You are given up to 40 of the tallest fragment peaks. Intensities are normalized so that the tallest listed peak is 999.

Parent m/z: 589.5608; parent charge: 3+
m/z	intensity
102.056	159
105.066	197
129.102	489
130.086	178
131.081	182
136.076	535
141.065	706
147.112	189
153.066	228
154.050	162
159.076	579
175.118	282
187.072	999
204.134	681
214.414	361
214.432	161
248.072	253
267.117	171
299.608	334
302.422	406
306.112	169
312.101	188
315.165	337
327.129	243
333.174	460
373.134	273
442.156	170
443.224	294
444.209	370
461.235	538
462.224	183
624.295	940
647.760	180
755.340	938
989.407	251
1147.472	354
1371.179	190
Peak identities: {"y1": 147.112, "y2": 204.134, "y3": 333.174, "y4": 461.235, "y5": 624.295, "y6": 755.340, "y8": 989.407, "y10": 1147.472, "b2": 187.072, "b4": 373.134, "y1-H2O": 129.102, "y1-NH3": 130.086, "y3-H2O": 315.165, "y4-H2O": 443.224, "y4-NH3": 444.209, "b5-H2O": 442.156, "a2": 159.076, "internal SC(cam)": 248.072, "internal ASM(ox)": 306.112, "immonium E": 102.056, "immonium Y": 136.076}
First choice: ADGESC(cam)SASM(ox)MYQEGK
Confidence in the match: 0.98
Also possible: none found
Calculated mass: 1765.6593 Da; Share of listed intensity explained: 69%; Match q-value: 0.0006; Protein: Antithrombin-III (SERPINC1, P01008); Taxon: Homo sapiens; Observed mass: 1765.661 Da

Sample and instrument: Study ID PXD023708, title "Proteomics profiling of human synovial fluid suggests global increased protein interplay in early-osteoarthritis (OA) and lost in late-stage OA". The sample material stems from Homo sapiens. Recorded for this sample: material: synovial fluid; clinical group: knee osteoarthritis. Digestion of the proteins employed trypsin. Mass spectrometer: Q Exactive HF-X. Fragmentation method: HCD.